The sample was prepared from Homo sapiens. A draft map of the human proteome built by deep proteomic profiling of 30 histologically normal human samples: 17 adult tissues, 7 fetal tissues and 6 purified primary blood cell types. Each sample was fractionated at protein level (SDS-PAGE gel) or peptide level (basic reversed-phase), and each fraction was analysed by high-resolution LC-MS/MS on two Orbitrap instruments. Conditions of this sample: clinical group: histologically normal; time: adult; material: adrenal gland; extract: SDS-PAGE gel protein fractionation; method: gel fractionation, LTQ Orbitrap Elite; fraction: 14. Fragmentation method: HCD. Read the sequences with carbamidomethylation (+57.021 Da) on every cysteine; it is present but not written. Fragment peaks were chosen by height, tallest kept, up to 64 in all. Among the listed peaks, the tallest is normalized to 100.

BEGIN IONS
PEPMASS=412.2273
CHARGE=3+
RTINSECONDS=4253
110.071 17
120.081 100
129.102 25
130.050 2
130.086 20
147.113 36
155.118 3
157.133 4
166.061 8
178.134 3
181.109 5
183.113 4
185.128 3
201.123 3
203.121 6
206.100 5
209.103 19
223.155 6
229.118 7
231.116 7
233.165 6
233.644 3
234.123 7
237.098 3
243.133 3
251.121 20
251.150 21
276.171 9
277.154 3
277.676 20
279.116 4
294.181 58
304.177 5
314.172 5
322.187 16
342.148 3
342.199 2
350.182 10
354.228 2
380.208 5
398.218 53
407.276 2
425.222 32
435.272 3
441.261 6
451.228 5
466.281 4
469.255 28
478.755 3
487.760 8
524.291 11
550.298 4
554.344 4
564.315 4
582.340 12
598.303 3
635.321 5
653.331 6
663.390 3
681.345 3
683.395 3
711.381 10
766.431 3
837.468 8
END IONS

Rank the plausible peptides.
* FLHALEVMFK (99%)

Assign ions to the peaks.
120.081 = imm. F, 294.181 = y2, 398.218 = b3, 147.113 = y1, 425.222 = y3, 469.255 = b4, 129.102 = y1-18, 251.150 = int. LH, 251.121 = int. MF-28, 130.086 = y1-17, 209.103 = int. HA, 110.071 = imm. H, 322.187 = int. LHA, 582.340 = b5, 524.291 = y4, 711.381 = b6, 276.171 = y2-18, 487.760 = y8^2, 229.118 = int. EV, 231.116 = int. VM, 223.155 = int. LH-28, 653.331 = y5, 203.121 = int. VM-28, 441.261 = a4, 233.165 = a2, 451.228 = int. HALE, 314.172 = int. ALE, 181.109 = int. HA-28, 635.321 = y5-18, 380.208 = b3-18, 554.344 = a5, 279.116 = int. MF, 157.133 = int. AL-28, 435.272 = int. LHAL, 201.123 = int. EV-28, 243.133 = int. LE, 478.755 = y8-18^2, 277.154 = y2-17, 185.128 = int. AL, 342.199 = int. LEV

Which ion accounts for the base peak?
The identity of the m/z 120.081 peak is imm. F: the immonium ion of phenylalanine.